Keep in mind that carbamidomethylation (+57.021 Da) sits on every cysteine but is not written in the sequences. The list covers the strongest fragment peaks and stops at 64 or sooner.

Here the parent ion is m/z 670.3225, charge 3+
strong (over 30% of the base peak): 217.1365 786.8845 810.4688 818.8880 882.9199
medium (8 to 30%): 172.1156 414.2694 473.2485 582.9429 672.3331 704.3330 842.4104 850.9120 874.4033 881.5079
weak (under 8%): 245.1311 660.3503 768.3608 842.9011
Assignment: MIQTQSM(+15.99)LDVADNSGARR
Match confidence: 90%
Mods: oxidation on M7
Chemical formula: C79H137N27O30S2
Calculated mass: 2007.9466 Da
Mass error: -0.5 ppm
Intensity explained: 72%
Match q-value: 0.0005
From protein: Large ribosomal subunit protein uL14 (rplN, Q88QM5)
Protein positions: 1-18
Observed mass: 2007.946 Da
Fragment annotation:
* 217.1365 = a2
* 245.1311 = b2
* 473.2485 = y9++
* 660.3503 = y6
* 672.3331 = y13-CH4SO++
* 704.3330 = y13++
* 768.3608 = y14++
* 786.8845 = y15-CH4SO++
* 818.8880 = y15++
* 850.9120 = y16-CH4SO++
* 874.4033 = y16-NH3++
* 882.9199 = y16++

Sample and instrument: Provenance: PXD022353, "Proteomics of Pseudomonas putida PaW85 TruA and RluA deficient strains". Species sampled: Pseudomonas putida KT2440. For digestion, trypsin was used. Spectra from LTQ Orbitrap XL.